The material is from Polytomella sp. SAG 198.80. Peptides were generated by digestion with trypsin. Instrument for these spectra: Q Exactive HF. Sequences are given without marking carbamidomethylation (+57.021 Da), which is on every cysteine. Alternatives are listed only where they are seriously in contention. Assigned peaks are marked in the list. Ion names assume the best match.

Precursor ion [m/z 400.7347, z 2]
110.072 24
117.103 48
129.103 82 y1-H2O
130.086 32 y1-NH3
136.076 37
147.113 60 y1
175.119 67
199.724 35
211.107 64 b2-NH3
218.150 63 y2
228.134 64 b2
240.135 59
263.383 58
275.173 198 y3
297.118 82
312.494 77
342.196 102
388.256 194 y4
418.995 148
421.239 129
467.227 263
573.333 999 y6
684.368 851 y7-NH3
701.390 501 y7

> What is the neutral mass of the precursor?
In daltons, 799.455, from (m/z − 1.00728) × 2.

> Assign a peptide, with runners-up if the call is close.
VQANLGAK
Confidence: 99%
Competing matches: -

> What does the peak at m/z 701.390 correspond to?
The ion y7 accounts for m/z 701.390: the last 7 residues (QANLGAK), charge 1+.

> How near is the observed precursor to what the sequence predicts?
The m/z should be 400.7349 in theory, so the error is -0.4 ppm.

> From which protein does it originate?
methylmalonate-semialdehyde dehydrogenase (CoA acylating) (PPAR00522_LOCUS416, A0A7S0UIT6, Polytomella parva), residues 289 to 296.